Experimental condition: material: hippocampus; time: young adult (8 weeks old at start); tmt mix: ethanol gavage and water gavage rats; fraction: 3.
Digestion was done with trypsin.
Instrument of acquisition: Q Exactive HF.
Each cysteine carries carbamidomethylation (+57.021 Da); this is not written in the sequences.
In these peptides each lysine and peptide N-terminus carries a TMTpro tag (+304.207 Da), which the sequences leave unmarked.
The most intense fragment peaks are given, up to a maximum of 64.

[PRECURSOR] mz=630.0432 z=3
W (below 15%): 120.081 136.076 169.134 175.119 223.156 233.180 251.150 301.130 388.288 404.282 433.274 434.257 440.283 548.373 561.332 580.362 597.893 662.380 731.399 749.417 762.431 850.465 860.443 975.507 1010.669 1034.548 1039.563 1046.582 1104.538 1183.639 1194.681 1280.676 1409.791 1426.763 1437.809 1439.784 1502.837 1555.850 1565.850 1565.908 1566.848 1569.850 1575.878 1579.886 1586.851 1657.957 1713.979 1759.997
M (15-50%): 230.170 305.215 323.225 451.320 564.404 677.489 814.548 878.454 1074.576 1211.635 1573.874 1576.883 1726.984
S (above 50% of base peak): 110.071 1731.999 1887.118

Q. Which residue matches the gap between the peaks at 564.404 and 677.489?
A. The spacing comes out at 113.085. That corresponds to leucine or isoleucine (L/I), residue mass 113.084.

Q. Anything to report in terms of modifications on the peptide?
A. No, there is none to report.

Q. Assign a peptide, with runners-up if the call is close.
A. QQTSEPVHILK
Confidence: very high, 99%

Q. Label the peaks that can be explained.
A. y1 at 451.32, y2 at 564.40, y3 at 677.49, y4 at 814.55, y6 at 1010.67, b1 at 433.27, b2 at 561.33, b3 at 662.38, b4 at 749.42, b5 at 878.45, b6 at 975.51, b7 at 1074.58, b8 at 1211.64, b10 at 1437.81, b4-18 at 731.40, b5-18 at 860.44, a5 at 850.47, a7 at 1046.58, a8 at 1183.64, immonium H at 110.07, whole tag at 305.22